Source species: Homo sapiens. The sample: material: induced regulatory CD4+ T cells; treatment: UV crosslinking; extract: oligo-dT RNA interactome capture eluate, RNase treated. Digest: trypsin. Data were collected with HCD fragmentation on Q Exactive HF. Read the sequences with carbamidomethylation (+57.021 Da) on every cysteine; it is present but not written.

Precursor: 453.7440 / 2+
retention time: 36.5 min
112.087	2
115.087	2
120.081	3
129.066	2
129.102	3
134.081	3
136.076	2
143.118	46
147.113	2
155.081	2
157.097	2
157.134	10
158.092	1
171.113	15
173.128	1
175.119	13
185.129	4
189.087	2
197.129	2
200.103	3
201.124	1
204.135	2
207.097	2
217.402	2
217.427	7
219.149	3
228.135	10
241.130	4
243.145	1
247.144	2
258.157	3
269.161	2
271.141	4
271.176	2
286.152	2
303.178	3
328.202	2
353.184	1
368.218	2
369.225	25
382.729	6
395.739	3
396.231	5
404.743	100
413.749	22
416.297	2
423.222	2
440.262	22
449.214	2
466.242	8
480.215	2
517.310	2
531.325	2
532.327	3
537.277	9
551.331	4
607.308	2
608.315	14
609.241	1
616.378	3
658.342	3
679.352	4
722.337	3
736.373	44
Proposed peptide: AVGAAAYGAR
Estimated confidence: 0.99
Other candidates: none
Calculated mass: 905.4719 Da; Intensity explained: 39%; Source protein: Headcase protein homolog (HECA, Q9UBI9); Protein positions: 254-263; Observed mass: 905.473 Da; Order taken from the database: A1-V2, G8-A9
Marked peaks:
112.087	2 immonium R-NH3
115.087	2 ?
120.081	3 ?
129.066	2 ?
129.102	3 ?
134.081	3 ?
136.076	2 immonium Y
143.118	46 a2
147.113	2 ?
155.081	2 ?
157.097	2 ?
157.134	10 ?
158.092	1 y1-NH3
171.113	15 b2
173.128	1 ?
175.119	13 y1
185.129	4 ?
189.087	2 ?
197.129	2 ?
200.103	3 GAA internal
201.124	1 ?
204.135	2 ?
207.097	2 ?
217.402	2 ?
217.427	7 ?
219.149	3 ?
228.135	10 b3
241.130	4 ?
243.145	1 ?
247.144	2 ?
258.157	3 ?
269.161	2 ?
271.141	4 GAAA internal
271.176	2 ?
286.152	2 y3-NH3
303.178	3 y3
328.202	2 ?
353.184	1 ?
368.218	2 ?
369.225	25 ?
382.729	6 ?
395.739	3 ?
396.231	5 ?
404.743	100 ?
413.749	22 ?
416.297	2 ?
423.222	2 ?
440.262	22 ?
449.214	2 y4-NH3
466.242	8 y4
480.215	2 ?
517.310	2 ?
531.325	2 ?
532.327	3 ?
537.277	9 y5
551.331	4 ?
607.308	2 ?
608.315	14 y6
609.241	1 ?
616.378	3 ?
658.342	3 ?
679.352	4 y7
722.337	3 ?
736.373	44 y8